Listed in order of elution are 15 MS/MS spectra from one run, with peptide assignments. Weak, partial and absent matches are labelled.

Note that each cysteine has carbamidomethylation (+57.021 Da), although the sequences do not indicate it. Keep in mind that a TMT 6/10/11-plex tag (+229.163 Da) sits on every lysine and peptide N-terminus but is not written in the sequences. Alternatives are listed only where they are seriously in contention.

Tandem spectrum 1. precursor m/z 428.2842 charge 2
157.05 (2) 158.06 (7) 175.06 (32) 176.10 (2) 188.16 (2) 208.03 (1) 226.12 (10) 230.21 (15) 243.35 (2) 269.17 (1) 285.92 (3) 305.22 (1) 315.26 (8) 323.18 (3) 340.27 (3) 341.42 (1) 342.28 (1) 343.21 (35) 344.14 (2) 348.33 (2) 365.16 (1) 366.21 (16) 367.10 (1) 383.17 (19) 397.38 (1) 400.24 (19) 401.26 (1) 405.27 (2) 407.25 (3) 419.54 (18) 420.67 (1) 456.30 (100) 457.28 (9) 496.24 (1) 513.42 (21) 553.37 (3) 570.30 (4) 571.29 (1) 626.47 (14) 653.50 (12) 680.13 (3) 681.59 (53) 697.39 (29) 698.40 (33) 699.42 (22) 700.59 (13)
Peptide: no reliable match
Neutral mass: 854.554 Da

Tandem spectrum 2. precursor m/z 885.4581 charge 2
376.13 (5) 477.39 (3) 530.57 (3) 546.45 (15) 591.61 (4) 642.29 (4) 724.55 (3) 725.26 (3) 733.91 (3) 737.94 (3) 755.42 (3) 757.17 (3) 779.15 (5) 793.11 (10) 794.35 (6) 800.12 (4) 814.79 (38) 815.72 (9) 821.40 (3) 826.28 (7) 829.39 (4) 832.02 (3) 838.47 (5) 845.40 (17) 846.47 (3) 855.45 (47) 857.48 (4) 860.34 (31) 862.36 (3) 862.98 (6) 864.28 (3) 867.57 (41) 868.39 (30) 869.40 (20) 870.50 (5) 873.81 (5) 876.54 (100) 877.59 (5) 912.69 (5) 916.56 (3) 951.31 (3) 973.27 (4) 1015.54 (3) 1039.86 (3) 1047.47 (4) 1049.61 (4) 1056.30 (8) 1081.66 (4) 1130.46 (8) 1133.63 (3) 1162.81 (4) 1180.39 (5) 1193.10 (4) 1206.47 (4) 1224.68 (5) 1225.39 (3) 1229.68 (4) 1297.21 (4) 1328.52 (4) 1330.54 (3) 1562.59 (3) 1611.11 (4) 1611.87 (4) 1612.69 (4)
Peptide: none found
Neutral mass: 1768.902 Da

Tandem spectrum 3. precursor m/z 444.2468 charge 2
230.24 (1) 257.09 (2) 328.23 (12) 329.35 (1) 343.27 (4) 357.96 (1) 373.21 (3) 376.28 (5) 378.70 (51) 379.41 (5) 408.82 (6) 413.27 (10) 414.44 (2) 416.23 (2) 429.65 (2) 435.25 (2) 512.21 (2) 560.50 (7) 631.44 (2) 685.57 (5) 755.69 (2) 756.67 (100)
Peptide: no confident match
Neutral mass: 886.479 Da

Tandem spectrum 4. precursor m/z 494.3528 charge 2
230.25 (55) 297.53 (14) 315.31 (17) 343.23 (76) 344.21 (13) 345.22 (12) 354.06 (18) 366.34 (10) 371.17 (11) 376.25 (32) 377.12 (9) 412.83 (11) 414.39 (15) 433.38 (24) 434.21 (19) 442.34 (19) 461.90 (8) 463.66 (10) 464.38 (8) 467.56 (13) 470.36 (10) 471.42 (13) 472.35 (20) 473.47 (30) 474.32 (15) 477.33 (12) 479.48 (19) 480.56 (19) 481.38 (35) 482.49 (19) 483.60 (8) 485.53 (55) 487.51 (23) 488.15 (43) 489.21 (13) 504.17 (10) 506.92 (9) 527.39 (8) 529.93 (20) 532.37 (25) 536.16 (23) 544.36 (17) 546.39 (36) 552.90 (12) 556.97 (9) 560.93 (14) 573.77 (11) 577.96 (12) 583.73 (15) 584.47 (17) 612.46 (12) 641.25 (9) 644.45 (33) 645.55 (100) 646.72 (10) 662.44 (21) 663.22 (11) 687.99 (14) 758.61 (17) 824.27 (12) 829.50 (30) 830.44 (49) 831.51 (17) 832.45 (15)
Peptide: no confident match
Neutral mass: 986.691 Da

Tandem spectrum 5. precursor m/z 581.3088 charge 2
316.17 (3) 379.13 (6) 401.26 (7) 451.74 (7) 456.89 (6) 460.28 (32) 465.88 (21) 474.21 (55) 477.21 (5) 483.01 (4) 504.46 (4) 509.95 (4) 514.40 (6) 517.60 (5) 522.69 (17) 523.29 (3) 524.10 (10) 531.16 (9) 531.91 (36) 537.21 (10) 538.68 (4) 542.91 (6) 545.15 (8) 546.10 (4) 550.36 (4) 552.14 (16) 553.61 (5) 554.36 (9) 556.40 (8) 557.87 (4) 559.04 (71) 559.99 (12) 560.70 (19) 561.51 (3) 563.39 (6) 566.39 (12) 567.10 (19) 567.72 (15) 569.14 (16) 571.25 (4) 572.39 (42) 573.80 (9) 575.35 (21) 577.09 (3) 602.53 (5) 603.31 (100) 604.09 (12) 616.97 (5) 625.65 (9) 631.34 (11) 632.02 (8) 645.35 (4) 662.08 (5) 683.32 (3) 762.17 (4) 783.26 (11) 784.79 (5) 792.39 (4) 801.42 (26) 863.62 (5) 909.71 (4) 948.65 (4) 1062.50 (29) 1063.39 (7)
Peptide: no confident match
Neutral mass: 1160.603 Da

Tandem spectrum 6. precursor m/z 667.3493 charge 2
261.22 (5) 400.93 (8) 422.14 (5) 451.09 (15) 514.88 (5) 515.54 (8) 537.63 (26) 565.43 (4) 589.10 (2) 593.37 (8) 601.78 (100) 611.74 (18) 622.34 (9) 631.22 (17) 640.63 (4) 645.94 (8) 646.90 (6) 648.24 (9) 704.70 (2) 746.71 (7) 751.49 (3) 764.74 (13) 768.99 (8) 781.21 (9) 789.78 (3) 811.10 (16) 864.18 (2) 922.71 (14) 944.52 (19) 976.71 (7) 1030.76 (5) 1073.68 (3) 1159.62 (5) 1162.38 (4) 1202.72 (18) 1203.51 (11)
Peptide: no reliable match
Neutral mass: 1332.684 Da

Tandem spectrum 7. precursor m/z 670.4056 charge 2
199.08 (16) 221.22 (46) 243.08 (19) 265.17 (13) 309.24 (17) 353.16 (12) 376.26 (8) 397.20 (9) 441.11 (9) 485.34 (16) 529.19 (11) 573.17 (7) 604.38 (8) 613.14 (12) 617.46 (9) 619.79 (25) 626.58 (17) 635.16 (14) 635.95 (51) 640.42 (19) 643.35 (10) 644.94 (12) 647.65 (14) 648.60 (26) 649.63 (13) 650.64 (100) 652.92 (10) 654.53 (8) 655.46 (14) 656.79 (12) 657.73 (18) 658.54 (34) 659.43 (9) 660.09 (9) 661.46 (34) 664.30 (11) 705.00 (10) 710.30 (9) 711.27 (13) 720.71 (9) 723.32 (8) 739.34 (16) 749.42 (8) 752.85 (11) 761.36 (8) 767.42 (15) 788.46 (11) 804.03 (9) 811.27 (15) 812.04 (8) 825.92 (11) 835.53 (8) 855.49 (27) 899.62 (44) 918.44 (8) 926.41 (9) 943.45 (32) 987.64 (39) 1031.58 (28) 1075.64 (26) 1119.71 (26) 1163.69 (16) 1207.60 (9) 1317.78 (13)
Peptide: unknown
Neutral mass: 1338.797 Da

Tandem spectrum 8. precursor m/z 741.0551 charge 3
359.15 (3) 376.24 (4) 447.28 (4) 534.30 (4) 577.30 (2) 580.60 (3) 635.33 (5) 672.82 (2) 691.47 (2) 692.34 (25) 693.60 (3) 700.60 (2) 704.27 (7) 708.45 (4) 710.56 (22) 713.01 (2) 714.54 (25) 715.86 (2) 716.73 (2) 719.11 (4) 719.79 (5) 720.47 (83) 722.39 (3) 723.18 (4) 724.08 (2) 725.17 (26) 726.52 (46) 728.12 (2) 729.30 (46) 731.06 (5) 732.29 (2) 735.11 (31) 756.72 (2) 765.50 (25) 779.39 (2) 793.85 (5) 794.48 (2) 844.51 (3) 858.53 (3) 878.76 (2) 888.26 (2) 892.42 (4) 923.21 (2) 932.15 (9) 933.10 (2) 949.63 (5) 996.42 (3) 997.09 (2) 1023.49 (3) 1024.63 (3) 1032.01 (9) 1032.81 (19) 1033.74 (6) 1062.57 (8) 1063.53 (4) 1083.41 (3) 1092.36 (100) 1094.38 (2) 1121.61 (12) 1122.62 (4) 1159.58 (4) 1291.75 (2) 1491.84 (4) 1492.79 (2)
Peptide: unidentified
Neutral mass: 2220.143 Da

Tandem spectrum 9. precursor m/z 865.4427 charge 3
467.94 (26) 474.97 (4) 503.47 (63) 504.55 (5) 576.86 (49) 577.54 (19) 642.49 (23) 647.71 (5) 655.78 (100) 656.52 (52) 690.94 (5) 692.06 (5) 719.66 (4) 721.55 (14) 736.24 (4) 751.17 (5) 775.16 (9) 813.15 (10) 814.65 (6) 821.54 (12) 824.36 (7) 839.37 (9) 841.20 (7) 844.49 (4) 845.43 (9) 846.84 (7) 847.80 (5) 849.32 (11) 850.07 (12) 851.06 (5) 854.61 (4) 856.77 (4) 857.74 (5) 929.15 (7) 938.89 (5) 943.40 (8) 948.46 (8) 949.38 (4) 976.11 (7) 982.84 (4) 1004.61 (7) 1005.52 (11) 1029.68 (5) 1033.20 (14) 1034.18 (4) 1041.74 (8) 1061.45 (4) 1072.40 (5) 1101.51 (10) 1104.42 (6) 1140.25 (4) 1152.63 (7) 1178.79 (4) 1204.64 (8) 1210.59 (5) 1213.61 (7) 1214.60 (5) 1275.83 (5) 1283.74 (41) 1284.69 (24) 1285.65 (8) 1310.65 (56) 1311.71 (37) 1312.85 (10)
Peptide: LFPYALAFMPPGYEEDM[+15.9949]K as its M+1 isotope
Assignment confidence: less likely, 35%
Other contenders: DFELDVLEEAYTTEHWLVR [less likely, 30%]
Neutral mass: 2593.306 Da (M+1 peak)
Explained peaks (best match):
- 467.94: b6^2+
- 503.47: b7^2+
- 576.86: b8^2+
- 642.49: b9^2+
- 655.78: y9^2+
- 690.94: b10^2+
- 721.55: y10^2+
- 821.54: b5
- 849.32: b13^2+
- 1005.52: b7
- 1152.63: b8
- 1213.61: y8
- 1214.60: y8 isotope
- 1283.74: b9
- 1284.69: b9 isotope
- 1310.65: y9
- 1311.71: y9 isotope

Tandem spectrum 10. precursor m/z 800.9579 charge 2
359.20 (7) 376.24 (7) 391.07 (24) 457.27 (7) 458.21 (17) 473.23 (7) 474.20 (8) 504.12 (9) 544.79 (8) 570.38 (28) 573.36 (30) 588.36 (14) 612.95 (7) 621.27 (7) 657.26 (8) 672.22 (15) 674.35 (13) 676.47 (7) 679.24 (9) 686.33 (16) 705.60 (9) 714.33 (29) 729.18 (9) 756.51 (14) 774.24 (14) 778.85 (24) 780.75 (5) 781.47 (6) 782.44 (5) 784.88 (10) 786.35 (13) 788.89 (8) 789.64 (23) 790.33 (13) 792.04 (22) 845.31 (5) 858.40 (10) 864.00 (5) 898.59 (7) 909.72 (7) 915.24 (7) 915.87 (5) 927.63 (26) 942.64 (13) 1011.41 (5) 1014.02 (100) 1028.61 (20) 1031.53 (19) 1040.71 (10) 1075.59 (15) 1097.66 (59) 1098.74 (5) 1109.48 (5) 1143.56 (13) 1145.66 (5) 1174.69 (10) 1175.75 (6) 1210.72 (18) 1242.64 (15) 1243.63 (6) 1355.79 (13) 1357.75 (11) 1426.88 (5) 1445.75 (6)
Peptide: no peptide assigned
Neutral mass: 1599.901 Da

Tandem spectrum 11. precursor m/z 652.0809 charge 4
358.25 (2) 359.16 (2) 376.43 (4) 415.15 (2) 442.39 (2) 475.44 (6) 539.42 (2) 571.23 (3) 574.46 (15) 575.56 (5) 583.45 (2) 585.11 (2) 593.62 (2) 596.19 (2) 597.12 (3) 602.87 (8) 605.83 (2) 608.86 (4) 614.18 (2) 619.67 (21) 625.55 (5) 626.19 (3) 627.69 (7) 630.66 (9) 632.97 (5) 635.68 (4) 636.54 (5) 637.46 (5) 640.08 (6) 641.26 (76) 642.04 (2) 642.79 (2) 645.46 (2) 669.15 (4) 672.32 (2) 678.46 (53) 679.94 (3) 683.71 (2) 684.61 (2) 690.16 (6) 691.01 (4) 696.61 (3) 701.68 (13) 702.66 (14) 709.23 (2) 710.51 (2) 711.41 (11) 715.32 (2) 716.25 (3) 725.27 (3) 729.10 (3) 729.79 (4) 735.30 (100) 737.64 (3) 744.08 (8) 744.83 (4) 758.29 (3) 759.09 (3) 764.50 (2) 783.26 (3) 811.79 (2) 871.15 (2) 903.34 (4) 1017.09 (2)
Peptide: unidentified
Neutral mass: 2604.294 Da

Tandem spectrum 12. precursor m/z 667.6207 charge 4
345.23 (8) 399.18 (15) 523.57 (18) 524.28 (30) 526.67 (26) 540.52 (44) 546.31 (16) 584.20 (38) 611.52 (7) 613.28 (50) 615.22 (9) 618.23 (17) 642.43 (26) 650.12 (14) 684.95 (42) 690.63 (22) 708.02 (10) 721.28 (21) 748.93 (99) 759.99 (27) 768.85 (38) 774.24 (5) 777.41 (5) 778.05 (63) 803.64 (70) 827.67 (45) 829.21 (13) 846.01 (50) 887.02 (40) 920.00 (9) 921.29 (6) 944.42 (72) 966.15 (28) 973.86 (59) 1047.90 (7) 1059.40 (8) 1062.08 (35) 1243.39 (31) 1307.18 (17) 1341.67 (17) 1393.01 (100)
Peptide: no reliable match
Neutral mass: 2666.454 Da

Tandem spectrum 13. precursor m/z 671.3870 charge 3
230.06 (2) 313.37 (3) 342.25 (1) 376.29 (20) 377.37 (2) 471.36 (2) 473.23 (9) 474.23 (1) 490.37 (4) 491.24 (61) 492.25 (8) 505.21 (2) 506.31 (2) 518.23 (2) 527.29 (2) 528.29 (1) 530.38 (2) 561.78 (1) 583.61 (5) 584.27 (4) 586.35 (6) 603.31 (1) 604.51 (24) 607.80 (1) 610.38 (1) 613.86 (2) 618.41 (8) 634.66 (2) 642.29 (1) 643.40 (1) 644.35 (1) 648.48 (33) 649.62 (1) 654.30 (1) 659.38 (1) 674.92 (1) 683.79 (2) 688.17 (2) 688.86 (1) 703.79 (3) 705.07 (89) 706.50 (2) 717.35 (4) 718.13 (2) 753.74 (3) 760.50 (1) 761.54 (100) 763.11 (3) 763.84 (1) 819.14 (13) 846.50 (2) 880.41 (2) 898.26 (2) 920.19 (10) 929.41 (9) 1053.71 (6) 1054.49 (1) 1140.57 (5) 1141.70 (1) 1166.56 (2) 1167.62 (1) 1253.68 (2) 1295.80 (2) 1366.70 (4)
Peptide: none found
Neutral mass: 2011.139 Da

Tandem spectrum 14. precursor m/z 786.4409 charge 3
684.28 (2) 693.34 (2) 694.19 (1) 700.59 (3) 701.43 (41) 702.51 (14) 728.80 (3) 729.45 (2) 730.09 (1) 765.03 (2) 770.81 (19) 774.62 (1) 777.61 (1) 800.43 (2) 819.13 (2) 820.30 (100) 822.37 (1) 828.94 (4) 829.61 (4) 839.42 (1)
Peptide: no peptide assigned
Neutral mass: 2356.301 Da

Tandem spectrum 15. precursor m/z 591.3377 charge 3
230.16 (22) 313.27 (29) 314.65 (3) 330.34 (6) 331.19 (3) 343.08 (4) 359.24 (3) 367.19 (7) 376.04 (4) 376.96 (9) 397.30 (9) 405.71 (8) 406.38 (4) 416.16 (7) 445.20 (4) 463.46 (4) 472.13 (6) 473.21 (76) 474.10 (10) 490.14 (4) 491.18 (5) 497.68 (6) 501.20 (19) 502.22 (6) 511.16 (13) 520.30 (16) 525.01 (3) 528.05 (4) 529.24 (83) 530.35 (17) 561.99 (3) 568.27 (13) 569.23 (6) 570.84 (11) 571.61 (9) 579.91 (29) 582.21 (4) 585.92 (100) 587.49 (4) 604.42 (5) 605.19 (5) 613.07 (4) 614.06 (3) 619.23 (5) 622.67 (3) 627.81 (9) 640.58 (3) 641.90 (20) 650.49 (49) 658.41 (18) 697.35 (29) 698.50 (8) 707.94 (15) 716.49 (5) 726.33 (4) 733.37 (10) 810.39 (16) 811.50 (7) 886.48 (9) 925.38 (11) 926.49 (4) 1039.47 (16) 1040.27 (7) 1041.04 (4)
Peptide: unassigned
Neutral mass: 1770.991 Da

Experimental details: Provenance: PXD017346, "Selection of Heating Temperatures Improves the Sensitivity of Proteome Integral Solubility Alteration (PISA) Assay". The sample comes from Homo sapiens. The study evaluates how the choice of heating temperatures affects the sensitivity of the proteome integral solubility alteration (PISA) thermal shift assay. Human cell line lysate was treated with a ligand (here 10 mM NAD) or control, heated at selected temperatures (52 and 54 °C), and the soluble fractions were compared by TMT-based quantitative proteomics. The sample: material: cell line lysate. Enzyme used for proteolysis: trypsin. MS instrument: Orbitrap Fusion | fragmentation: CID. Low-resolution MS/MS; allow 0.5 m/z on fragment masses.